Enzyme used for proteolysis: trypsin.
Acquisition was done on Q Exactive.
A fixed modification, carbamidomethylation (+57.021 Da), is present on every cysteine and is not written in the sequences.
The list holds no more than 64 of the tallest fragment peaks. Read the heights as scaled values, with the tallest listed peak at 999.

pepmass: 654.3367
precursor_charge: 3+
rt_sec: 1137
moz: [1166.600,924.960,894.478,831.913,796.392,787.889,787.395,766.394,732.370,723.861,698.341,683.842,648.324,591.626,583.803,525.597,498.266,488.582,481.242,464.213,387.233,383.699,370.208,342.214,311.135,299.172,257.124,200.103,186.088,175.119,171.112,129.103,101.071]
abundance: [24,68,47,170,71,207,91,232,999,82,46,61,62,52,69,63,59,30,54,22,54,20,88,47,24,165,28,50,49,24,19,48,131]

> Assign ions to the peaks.
mz,ion
101.071,imm Q
171.112,b2
175.119,y1
186.088,internal GQ
200.103,internal QA
257.124,internal GQA
299.172,b3
342.214,a4
370.208,b4
383.699,y7++
481.242,b5-NH3
498.266,b5
583.803,y11++
648.324,y12++
683.842,y13++
723.861,y14-NH3++
732.370,y14++
766.394,y7
787.395,y15-H2O++
787.889,y15-NH3++
796.392,y15++
831.913,y16++
894.478,y8
1166.600,y11

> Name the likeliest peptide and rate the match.
LGQAQPAESNAKPQHAASR
Chance of being right: 0.99